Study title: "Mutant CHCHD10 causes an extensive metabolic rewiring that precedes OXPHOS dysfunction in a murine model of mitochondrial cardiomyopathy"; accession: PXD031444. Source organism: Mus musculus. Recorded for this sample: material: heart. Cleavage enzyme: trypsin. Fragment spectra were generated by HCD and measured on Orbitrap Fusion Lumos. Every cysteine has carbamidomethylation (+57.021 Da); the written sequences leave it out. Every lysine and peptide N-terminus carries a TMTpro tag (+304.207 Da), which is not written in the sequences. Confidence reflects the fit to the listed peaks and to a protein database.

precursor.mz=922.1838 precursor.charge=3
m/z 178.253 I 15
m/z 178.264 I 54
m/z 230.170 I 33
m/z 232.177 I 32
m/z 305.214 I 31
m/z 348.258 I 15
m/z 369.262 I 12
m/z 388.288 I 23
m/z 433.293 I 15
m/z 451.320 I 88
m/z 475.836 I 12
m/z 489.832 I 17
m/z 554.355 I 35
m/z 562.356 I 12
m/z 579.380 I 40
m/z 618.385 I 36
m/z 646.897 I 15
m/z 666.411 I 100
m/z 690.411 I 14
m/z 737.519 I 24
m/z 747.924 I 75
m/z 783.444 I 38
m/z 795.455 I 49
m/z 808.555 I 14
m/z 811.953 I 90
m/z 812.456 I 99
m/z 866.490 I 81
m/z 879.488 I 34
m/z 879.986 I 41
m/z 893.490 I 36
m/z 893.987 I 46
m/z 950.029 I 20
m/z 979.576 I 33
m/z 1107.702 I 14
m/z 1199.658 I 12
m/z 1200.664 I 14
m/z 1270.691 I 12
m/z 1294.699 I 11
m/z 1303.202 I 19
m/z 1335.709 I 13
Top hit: KAGLEQGSDAGYLAESQK - 99%
Mods: only the fixed ones; Monoisotopic mass: 2763.5225 Da; Precursor error: +2.6 ppm; Explained intensity: 78%; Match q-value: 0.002; Source protein: Trifunctional enzyme subunit alpha, mitochondrial (Hadha, Q8BMS1); Location: 309-326; Species: Mus musculus
Interpreted peaks: 305.214: tag ion, 369.262: b1^2, 433.293: b3^2, 451.320: y1, 489.832: b4^2, 554.355: b5^2, 562.356: y2-NH3, 579.380: y2, 618.385: b6^2, 646.897: b7^2, 666.411: y3, 690.411: b8^2, 737.519: b1, 747.924: b9^2, 783.444: b10^2, 795.455: y4, 808.555: b2, 811.953: b11^2, 812.456: b11^2 iso1, 866.490: y5, 893.490: b12^2, 893.987: b12^2 iso1, 950.029: b13^2, 979.576: y6, 1107.702: b5, 1199.658: y8, 1200.664: y8 iso1, 1270.691: y9